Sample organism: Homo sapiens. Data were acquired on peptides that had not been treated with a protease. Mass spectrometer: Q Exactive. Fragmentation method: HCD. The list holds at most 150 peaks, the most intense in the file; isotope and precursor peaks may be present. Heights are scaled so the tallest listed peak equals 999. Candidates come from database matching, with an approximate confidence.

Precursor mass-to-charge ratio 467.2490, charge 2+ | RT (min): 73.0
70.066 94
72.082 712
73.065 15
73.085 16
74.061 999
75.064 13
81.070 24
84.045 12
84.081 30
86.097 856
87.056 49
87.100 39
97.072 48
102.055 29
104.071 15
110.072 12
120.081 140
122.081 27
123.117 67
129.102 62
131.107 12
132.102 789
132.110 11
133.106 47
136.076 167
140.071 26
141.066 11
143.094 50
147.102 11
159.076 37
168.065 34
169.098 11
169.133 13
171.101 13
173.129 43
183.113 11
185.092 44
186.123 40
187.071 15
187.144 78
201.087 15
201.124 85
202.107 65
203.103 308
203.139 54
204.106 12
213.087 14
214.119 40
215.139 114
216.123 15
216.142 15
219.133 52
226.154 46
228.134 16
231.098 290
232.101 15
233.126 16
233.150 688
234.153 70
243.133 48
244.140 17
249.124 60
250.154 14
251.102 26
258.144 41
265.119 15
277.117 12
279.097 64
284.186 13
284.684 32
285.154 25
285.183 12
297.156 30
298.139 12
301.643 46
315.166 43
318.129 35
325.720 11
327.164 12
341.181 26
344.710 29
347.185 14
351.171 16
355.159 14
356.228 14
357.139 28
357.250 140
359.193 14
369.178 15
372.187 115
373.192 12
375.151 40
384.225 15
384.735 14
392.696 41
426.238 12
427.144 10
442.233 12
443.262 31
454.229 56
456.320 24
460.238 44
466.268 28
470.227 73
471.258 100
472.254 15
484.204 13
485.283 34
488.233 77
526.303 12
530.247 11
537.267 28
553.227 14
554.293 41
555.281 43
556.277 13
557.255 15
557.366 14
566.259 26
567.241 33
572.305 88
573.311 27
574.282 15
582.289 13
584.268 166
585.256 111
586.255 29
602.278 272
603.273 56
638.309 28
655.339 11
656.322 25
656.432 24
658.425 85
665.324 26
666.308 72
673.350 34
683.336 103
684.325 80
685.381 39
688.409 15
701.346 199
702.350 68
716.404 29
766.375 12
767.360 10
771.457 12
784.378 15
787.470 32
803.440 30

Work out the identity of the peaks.
ion	m/z
a1	74.061
Imm-L/I	86.097
y1	132.102
Imm-V	72.082
y2	233.150
a2	203.103
b2	231.098
b6	602.278
b7	701.346
b6-H2O	584.268
int. SGLN	372.187
y2-H2O	215.139
b6-NH3	585.256
b7-H2O	683.336
int. VT	201.124
b7-NH3	684.325
b5	488.233
b5-H2O	470.227
y2 isotope	234.153
b7 isotope	702.350
Imm-N	87.056
y1 isotope	133.106
a5	460.238
int. NVT	315.166
int. VT-CO	173.129
int. SGL	258.144
int. NV	214.119
b4	375.151
int. NV-CO	186.123
y7-H2O	685.381
Imm-L/I isotope	87.100
b3	318.129
a7	673.350
int. NVT-H2O	297.156
Imm-E	102.055
b6-NH3 isotope	586.255
b4-H2O	357.139
int. GLN	285.154
int. LN	228.134
Imm-V isotope	73.085
b8-H2O	784.378
a6	574.282
y2-H2O isotope	216.142
int. GLNV	384.225
b2 isotope	232.101
b2-H2O	213.087
a1 isotope	75.064
a2 isotope	204.106
int. SGLN isotope	373.192
Imm-E-H2O	84.045
int. VT-H2O	183.113

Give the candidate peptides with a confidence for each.
TESGLNVTL
Chance of being right: 99%